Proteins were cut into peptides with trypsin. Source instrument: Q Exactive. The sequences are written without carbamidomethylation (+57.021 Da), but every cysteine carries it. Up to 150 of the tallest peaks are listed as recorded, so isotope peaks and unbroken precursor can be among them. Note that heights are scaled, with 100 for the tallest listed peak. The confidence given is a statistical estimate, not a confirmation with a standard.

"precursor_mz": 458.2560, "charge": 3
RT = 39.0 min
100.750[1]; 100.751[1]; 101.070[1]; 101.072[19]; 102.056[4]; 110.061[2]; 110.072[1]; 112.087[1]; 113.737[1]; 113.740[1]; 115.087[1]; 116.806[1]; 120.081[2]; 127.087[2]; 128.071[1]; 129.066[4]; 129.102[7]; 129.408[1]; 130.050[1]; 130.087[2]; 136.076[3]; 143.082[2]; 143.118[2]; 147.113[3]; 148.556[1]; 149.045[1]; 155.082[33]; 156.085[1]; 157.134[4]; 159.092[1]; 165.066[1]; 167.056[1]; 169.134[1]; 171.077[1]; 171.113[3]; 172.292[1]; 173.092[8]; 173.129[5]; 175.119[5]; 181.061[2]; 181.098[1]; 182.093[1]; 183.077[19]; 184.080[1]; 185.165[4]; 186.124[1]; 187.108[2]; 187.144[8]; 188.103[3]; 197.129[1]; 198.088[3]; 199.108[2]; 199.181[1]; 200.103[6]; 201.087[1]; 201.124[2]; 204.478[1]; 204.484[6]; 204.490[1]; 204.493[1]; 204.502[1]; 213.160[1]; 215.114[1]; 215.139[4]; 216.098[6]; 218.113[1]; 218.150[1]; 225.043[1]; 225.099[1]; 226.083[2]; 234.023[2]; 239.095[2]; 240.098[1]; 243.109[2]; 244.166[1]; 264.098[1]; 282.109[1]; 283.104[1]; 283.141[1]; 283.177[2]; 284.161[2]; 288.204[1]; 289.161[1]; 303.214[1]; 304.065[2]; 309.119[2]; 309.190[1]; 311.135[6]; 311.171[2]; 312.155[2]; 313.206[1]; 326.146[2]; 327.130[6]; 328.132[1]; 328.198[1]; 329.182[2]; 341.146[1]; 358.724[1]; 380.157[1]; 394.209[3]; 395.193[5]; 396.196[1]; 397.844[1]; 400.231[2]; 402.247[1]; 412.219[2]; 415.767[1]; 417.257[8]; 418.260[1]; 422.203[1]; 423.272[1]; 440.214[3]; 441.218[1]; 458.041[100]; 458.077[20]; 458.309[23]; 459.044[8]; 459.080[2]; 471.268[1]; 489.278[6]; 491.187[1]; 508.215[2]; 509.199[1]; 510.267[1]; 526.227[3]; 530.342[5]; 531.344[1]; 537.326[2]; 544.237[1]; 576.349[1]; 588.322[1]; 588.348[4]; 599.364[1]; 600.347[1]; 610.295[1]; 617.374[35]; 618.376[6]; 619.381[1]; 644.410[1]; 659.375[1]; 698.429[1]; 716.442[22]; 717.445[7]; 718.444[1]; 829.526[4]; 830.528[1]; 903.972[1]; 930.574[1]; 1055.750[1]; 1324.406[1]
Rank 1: EAQNTLVSINRK
Confidence in the match: 0.99
Chemical formula: C57H101N19O20; Monoisotopic mass: 1371.7470 Da; Mass error: -0.6 ppm; Explained intensity: 32%; Bonds covered: 9 of 11; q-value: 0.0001
Labelled peaks: 101.07 = Q immonium, 102.06 = a1, 112.09 = R-NH3 immonium, 129.10 = y1-H2O, 130.09 = y1-NH3, 147.11 = y1, 173.09 = a2, 183.08 = b2-H2O, 184.08 = b2-H2O iso1, 201.09 = b2, 303.21 = y2, 309.19 = y5^2, 311.14 = b3-H2O, 311.17 = NTL-H2O internal, 329.18 = NTL internal, 358.72 = y6^2, 400.23 = y3-NH3, 417.26 = y3, 418.26 = y3 iso1, 471.27 = SINR internal, 526.23 = b5-H2O, 530.34 = y4, 531.34 = y4 iso1, 544.24 = b5, 599.36 = y5-H2O, 600.35 = y5-NH3, 617.37 = y5, 618.38 = y5 iso1, 619.38 = y5 iso2, 698.43 = y6-H2O, 716.44 = y6, 717.45 = y6 iso1, 718.44 = y6 iso2, 829.53 = y7, 830.53 = y7 iso1, 930.57 = y8